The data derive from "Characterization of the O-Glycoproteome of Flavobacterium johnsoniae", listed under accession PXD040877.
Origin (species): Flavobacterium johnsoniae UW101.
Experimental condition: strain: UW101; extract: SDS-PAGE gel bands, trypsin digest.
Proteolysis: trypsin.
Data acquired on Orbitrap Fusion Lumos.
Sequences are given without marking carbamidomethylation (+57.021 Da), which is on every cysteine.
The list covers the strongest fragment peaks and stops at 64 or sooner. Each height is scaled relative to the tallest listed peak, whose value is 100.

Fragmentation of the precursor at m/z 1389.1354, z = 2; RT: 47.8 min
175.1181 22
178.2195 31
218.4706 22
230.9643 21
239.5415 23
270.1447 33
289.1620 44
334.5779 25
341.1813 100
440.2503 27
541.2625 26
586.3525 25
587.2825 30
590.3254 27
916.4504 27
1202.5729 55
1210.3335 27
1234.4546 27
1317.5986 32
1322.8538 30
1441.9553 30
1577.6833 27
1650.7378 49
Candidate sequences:
#1 [+42.0106]-INAVM[+15.9949]PDGTAVTTMDAQSYYTTVGGR - 0.40
#2 another sequence or form - 0.60
Neutral mass: 2776.256 Da
Marked peaks: y1 = 175.1181, b2 = 270.1447, y3 = 289.1620, b3 = 341.1813, b4 = 440.2503, int(PDGTAV) = 541.2625, b5 = 587.2825, y6 = 590.3254, y8 = 916.4504, y11 = 1202.5729, y12 = 1317.5986, y15 = 1650.7378